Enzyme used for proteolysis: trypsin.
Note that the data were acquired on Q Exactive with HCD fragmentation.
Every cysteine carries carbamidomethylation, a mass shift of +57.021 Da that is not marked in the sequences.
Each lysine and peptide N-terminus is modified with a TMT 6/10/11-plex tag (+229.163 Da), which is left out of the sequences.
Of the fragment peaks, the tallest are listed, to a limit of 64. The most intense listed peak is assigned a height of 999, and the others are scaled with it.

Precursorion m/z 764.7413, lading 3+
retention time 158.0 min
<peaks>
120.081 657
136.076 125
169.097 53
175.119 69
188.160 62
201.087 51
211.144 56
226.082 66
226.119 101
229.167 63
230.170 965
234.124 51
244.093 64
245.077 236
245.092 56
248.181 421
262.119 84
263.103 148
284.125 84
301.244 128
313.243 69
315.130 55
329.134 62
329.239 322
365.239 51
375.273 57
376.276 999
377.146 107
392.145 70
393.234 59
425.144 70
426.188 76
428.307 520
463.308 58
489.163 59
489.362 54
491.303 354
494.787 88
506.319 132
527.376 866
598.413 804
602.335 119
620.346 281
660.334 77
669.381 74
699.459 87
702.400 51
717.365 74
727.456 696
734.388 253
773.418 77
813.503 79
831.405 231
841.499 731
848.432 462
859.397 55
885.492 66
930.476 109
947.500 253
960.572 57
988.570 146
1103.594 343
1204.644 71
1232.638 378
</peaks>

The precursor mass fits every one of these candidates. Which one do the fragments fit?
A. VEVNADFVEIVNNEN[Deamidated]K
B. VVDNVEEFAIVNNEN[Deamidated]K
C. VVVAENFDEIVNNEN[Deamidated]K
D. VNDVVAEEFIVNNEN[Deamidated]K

C

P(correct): 0.99
Assignments:
y1: 376.276
y2: 491.303
y3: 620.346
y4: 734.388
y5: 848.432
y6: 947.500
b1: 329.239
b2: 428.307
b3: 527.376
b4: 598.413
b5: 727.456
b6: 841.499
b7: 988.570
b8: 1103.594
b9: 1232.638
y3-H2O: 602.335
y4-NH3: 717.365
y5-NH3: 831.405
y6-NH3: 930.476
a1: 301.244
a5: 699.459
a6: 813.503
a7: 960.572
a9: 1204.644
AE internal: 201.087
EN-H2O internal: 226.082
NF-CO internal: 234.124
EN internal: 244.093
DE internal: 245.077
NF internal: 262.119
FD internal: 263.103
AEN internal: 315.130
NFD internal: 377.146
FDE internal: 392.145
immonium F: 120.081
whole tag: 230.170